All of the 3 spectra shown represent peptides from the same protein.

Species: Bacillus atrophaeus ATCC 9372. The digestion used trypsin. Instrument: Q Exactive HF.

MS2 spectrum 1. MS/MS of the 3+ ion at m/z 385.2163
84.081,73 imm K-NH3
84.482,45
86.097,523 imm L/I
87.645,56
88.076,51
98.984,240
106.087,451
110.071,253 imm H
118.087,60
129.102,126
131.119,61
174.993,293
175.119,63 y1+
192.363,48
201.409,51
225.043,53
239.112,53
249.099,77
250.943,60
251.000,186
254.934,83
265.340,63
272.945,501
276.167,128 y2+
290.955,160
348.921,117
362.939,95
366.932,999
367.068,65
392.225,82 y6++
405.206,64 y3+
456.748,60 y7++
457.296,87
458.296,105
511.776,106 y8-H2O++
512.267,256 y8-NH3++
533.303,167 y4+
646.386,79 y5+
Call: LQEHIKETR
Posterior probability: 99%

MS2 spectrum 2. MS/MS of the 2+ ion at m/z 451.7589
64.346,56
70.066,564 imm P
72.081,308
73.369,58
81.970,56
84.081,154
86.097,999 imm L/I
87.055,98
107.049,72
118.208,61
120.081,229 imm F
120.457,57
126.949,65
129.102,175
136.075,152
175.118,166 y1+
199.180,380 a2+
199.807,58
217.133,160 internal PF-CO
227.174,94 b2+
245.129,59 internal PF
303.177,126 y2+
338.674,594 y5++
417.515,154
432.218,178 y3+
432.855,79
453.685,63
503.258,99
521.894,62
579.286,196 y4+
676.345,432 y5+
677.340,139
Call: LIPFEQR
Posterior probability: 99%

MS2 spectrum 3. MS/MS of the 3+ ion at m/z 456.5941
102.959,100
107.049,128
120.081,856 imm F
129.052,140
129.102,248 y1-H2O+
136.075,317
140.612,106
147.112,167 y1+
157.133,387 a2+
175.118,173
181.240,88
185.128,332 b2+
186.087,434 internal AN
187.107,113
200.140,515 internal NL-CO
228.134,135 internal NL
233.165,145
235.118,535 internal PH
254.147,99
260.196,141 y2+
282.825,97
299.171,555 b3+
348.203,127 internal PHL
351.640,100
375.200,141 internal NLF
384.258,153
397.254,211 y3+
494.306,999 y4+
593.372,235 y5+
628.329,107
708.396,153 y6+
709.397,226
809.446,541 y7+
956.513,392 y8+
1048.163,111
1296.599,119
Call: IANLFTDVPHLK
Posterior probability: 99%

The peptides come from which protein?
ABC transporter membrane protein (BATR1942_02655, A0ABM5LUI9).

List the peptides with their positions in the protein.
LQEHIKETR (12-20), IANLFTDVPHLK (235-246), LIPFEQR (261-267).

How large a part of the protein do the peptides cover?
They cover 7% of the protein, 28 of its 408 residues.